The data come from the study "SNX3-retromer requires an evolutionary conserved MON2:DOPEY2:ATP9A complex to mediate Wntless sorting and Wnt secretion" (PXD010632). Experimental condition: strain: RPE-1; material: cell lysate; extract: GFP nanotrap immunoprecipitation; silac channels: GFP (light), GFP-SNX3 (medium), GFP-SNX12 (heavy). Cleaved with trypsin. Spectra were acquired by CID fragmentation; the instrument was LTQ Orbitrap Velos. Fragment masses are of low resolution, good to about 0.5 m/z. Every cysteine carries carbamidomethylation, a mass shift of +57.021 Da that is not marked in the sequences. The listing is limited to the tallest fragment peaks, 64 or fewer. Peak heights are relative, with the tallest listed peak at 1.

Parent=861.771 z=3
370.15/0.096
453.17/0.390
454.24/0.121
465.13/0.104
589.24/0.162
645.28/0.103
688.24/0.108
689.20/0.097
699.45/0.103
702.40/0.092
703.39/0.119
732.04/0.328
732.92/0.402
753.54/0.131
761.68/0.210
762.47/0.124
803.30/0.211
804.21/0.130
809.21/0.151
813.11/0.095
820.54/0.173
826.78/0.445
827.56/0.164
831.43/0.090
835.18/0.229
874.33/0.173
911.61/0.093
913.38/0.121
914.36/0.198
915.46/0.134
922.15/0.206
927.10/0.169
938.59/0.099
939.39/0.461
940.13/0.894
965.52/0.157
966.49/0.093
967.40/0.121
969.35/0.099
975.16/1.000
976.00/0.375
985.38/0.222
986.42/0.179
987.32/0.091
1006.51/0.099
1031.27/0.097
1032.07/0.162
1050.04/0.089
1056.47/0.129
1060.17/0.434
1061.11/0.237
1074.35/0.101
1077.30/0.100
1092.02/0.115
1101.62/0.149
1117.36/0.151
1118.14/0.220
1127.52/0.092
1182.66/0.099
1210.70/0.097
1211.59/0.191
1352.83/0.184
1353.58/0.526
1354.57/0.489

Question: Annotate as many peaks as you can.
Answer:
y4: 453.17
y5: 589.24
y6: 702.40
y7: 803.30
y8: 874.33
y10: 1101.62
y13++: 753.54
y17++: 939.39
y18++: 975.16
y20++: 1060.17
y21++: 1117.36
y23++: 1210.70
b4: 465.13
y11-H2O: 1211.59
b14-H2O++: 732.92
b7-H2O or y19+++: 688.24
y4 iso1: 454.24
y7 iso1: 804.21

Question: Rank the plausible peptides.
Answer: YGEDGLAGESVEFQNLATLK(+8)PSNK(+8) - confident, 99%

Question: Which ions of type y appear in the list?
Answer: y4, y5, y6, y7, y8, y10, y13, y17, y18, y20, y21 and y23.

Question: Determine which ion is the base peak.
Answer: The signal at m/z 975.16 corresponds to y18++, namely the last 18 residues (AGESVEFQNLATLKPSNK), charge 2+.

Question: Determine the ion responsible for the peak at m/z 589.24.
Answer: Assignment for m/z 589.24: y5, i.e. the last 5 residues (KPSNK), charge 1+.

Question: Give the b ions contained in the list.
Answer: b4.